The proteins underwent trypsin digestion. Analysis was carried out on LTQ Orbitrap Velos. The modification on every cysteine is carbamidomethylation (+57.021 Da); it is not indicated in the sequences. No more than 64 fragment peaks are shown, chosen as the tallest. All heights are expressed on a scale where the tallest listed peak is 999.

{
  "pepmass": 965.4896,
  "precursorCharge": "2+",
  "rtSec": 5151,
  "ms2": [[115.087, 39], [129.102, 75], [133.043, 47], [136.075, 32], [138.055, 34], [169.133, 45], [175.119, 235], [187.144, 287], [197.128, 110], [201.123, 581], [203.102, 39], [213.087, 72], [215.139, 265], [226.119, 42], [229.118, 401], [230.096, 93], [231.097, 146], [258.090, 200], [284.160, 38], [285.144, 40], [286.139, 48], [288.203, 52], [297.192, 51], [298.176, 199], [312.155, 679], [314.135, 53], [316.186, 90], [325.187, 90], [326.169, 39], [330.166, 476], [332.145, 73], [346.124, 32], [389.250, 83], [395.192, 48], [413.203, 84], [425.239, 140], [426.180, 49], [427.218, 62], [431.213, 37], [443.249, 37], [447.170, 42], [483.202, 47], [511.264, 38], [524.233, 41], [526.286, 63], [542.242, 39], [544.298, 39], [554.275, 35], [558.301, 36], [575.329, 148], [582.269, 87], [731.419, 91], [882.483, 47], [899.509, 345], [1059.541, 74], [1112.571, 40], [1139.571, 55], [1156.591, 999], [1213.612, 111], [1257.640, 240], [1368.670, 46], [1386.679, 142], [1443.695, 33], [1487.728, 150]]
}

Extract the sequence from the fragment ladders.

Precursor m/z = 965.4896, charge = 2+, neutral mass = 1928.965 Da.

y series, read from the C-terminus, starting from water plus a proton (19.018):
y1 175.119: +156.101 = R
y2 288.203: +113.084 = L/I
y3 389.250: +101.047 = T
y4 575.329: +186.079 = W
y? 731.419: +156.090 = maybe R, or G + V; order not shown
y? 899.509: +168.090 = maybe A + P; order not shown
y? 1059.541: +160.032 = C(+57.02)
y? 1156.591: +97.050 = P
y? 1257.640: +101.049 = T
y? 1386.679: +129.039 = E
y? 1487.728: +101.049 = T
Whole peptide (MH+) minus the last y ion: 442.24 = an unassigned stretch

b series, read from the N-terminus, starting from a proton (1.007):
b2 229.118: +228.111 = maybe D + L/I, or E + V, or M + P; order not shown
b3 330.166: +101.048 = T
b4 443.249: +113.083 = L/I
b5 544.298: +101.049 = T

The steps fix <228.111>TLTETPC<168.090><156.090>WTLR, where a mass stands for residues that they leave open. Leu and Ile weigh the same, so both are written L.

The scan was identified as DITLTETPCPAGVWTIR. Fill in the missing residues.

DI accounts for the 228.111 gap (calc. 228.111).
PA accounts for the 168.090 gap (calc. 168.090).
GV accounts for the 156.090 gap (calc. 156.090).
Total: 1928.967 Da calculated, 1928.965 Da from the precursor.

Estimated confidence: secure
Explained peaks: 133.04 is C(cam) immonium | 175.12 is y1 | 187.14 is internal-IT-CO | 197.13 is internal-IT-H2O | 201.12 is a2 | 203.10 is internal-TE-CO | 213.09 is internal-TE-H2O | 215.14 is internal-IT | 226.12 is internal-PAG | 229.12 is b2 | 230.10 is internal-PC-CO | 231.10 is internal-TE | 258.09 is internal-PC | 288.20 is y2 | 298.18 is internal-TLT-H2O | 312.16 is b3-H2O | 314.14 is internal-TET-H2O | 316.19 is internal-TLT | 325.19 is internal-PAGV | 330.17 is b3 | 332.15 is internal-TET | 389.25 is y3 | 425.24 is b4-H2O | 426.18 is internal-PCPA | 443.25 is b4 | 483.20 is internal-PCPAG | 511.26 is internal-PAGVW | 526.29 is b5-H2O | 544.30 is b5 | 558.30 is y4-NH3 | 575.33 is y4 | 582.27 is internal-PCPAGV | 731.42 is y6 | 882.48 is y8-NH3 | 899.51 is y8 | 1059.54 is y9 | 1139.57 is y10-NH3 | 1156.59 is y10 | 1257.64 is y11 | 1368.67 is y12-H2O | 1386.68 is y12 | 1487.73 is y13